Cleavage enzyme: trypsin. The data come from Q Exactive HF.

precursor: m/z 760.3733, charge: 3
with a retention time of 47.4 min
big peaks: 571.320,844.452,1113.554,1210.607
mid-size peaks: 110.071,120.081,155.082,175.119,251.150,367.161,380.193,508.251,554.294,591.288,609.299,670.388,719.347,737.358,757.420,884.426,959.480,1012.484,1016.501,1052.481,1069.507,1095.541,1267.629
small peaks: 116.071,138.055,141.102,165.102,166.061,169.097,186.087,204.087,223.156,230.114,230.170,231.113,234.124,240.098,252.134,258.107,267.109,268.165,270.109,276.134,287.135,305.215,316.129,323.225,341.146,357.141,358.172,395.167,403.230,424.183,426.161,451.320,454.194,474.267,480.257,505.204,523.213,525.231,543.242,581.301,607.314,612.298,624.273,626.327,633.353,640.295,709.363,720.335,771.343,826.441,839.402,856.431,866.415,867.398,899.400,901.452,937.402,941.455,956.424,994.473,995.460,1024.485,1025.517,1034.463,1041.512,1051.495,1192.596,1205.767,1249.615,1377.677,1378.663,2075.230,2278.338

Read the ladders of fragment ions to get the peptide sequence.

The uncharged mass of the precursor at m/z 760.3733 (3+) is 2278.098 Da.

y series | from C-terminus | start H2O + H+ (19.018):
y1 175.119: +156.101 = R
y3 403.230: +228.111 = possibly D + L/I, or E + V, or M + P (order not shown)
y4 474.267: +71.037 = A
y5 571.320: +97.053 = P
y6 670.388: +99.068 = V
y7 757.420: +87.032 = S
y8 844.452: +87.032 = S
y9 959.480: +115.028 = D
y10 1016.501: +57.021 = G
y11 1113.554: +97.053 = P
y12 1210.607: +97.053 = P
y13 1267.629: +57.022 = G
From the final y ion to the full peptide (MH+): 1011.48 = unidentified residues

b-ion series, N-terminus onward, starting at 1.007 (a proton):
b2 251.150: +250.143 = possibly H + L/I (order not shown)
b3 380.193: +129.043 = E
b4 508.251: +128.058 = Q
b5 609.299: +101.048 = T
b6 737.358: +128.059 = Q
b7 884.426: +147.068 = F
b8 1012.484: +128.058 = Q
b9 1069.507: +57.023 = G

These steps get as far as [250.143]EQTQFQGPPGDSSVPA[228.111]R, leaving the gaps open.

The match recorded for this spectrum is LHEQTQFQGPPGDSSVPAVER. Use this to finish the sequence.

250.143: LH, 250.143 by calculation
228.111: VE, 228.111 by calculation
Calculated mass 2278.098 Da; observed 2278.098 Da.

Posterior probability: 99%
Matched peaks: 110.071 (imm(H)), 120.081 (imm(F)), 141.102 (internal PA-CO), 155.082 (internal GP), 169.097 (internal PA), 175.119 (y1), 186.087 (internal QG), 223.156 (a2), 230.114 (internal QT), 240.098 (internal EQ-H2O), 251.150 (b2), 252.134 (internal GPP), 258.107 (internal EQ), 267.109 (internal HE), 268.165 (internal VPA), 270.109 (internal PGD), 276.134 (internal QF), 287.135 (y2-NH3), 357.141 (internal PGDS), 358.172 (internal QTQ), 367.161 (internal PPGD), 380.193 (b3), 395.167 (internal HEQ), 403.230 (y3), 454.194 (internal PPGDS), 474.267 (y4), 480.257 (a4), 508.251 (b4), 543.242 (internal PGDSSV), 554.294 (y5-NH3), 571.320 (y5), 581.301 (a5), 591.288 (b5-H2O), 609.299 (b5), 670.388 (y6), 709.363 (a6), 719.347 (b6-H2O), 720.335 (b6-NH3), 737.358 (b6), 757.420 (y7), 826.441 (y8-H2O), 844.452 (y8), 856.431 (a7), 866.415 (b7-H2O), 867.398 (b7-NH3), 884.426 (b7), 959.480 (y9), 994.473 (b8-H2O), 995.460 (b8-NH3), 1012.484 (b8), 1016.501 (y10), 1041.512 (a9), 1051.495 (b9-H2O), 1052.481 (b9-NH3), 1069.507 (b9), 1095.541 (y11-H2O), 1113.554 (y11), 1192.596 (y12-H2O), 1210.607 (y12), 1249.615 (y13-H2O), 1267.629 (y13), 1377.677 (y14-H2O), 1378.663 (y14-NH3)